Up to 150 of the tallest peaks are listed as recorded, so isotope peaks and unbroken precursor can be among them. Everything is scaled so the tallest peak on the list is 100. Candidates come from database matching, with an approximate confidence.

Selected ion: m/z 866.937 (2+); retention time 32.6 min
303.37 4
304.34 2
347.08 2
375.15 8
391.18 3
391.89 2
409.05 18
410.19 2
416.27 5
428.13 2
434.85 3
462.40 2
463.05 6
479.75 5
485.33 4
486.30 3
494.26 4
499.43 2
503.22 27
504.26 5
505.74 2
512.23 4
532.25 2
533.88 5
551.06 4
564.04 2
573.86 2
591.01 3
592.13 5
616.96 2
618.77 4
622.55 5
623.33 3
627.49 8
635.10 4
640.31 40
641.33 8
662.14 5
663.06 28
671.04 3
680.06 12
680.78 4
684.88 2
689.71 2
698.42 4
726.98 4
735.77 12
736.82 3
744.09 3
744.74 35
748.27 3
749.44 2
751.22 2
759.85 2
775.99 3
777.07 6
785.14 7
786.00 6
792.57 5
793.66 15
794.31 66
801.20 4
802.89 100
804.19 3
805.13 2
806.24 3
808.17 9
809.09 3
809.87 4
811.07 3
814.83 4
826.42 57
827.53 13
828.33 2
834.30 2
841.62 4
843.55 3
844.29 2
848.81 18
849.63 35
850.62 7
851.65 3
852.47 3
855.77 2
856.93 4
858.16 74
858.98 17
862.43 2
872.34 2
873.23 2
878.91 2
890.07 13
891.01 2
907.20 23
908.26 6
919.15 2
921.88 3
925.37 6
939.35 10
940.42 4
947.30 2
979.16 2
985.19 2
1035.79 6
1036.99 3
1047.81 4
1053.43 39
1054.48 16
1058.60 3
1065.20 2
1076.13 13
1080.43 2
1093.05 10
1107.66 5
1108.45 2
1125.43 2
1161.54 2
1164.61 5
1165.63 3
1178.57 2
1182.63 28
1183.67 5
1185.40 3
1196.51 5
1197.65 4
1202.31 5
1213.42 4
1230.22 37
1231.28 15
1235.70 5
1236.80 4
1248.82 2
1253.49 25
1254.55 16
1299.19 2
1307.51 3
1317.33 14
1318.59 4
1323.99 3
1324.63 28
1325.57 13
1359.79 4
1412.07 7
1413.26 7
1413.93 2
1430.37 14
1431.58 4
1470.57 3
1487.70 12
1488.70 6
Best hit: NMYAAENIWHSIRK (confident, 99%)
Modifications: none | Matched intensity: 56% | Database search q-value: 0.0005 | Source protein: Aldehyde-alcohol dehydrogenase (C8U37_1337, A0A2T5I843) | Position in protein: 81-94 | Observed mass: 1731.859 Da | Order taken from the database: N1-M2, R13-K14
Identified fragments:
- precursor-H2O++, 858.16
- b7, 794.31
- y6, 826.42
- y5, 640.31
- y8, 1053.43
- b10, 1230.22
- y12++, 744.74
- y9, 1182.63
- y11, 1324.63
- b6-NH3 or y11++, 663.06
- y4, 503.22
- y10, 1253.49
- b8, 907.20
- b3, 409.05
- y10 isotope, 1254.55
- y8 isotope, 1054.48
- b10 isotope, 1231.28
- b11, 1317.33
- b12, 1430.37
- y6 isotope, 827.53
- y11 isotope, 1325.57
- b6, 680.06
- y12, 1487.70
- y7, 939.35
- y5 isotope, 641.33
- y12 isotope, 1488.70
- b8 isotope, 908.26
- b4-NH3, 463.05
- b6-H2O, 662.14
- y9 isotope, 1183.67
- y9-H2O, 1164.61
- y4 isotope, 504.26
- y3, 416.27
- y7 isotope, 940.42
- b10-NH3, 1213.42
- b5, 551.06
- b3-H2O, 391.18
- b3 isotope, 410.19

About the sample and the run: The sample under study is from Trichococcus patagoniensis. Sample conditions: strain: DSM 18806T; material: cells; treatment: growth at 30 °C; extract: French press lysate, in-gel tryptic digest; fraction: gel slice a. The proteins were cleaved with trypsin. Instrument = LTQ Orbitrap; fragmentation = CID. The fragment scans are low resolution (about ±0.5 m/z).